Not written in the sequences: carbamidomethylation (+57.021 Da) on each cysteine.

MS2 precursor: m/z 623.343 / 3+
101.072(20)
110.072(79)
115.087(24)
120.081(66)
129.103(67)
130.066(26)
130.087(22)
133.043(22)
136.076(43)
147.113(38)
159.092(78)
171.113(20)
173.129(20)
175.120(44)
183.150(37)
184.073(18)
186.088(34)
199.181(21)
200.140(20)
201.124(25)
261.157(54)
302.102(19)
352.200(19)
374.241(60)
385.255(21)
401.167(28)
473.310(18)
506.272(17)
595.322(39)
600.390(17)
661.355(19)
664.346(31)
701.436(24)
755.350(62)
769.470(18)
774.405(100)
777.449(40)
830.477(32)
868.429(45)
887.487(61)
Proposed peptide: TIHTAACLIIGDEVLGGK
Confidence: strong, 90%
PTMs: only the fixed ones
Intensity explained: 55%
Bonds covered: 10 of 17
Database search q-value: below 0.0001
From protein: Molybdopterin binding domain-containing protein (NCU08824, Q7S8Z1)
Species: Neurospora crassa
Peak identities: 147.113 [y1], 261.157 [y3], 374.241 [y4], 473.310 [y5], 774.405 [y8], 887.487 [y9], 352.200 [b3], 595.322 [b6], 755.350 [b7], 868.429 [b8], 129.103 [y1-H2O], 130.087 [y1-NH3], 664.346 [y13-NH3++], 506.272 [b5-H2O], 171.113 [internal IG], 302.102 [internal GDE], 401.167 [internal GDEV], 110.072 [imm H], 133.043 [imm C(cam)]

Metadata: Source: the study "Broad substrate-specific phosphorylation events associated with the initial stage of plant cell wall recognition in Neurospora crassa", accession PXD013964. The sample derives from Neurospora crassa. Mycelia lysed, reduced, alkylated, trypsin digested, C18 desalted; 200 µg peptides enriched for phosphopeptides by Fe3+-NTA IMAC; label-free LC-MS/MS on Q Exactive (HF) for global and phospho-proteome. Digestion: trypsin.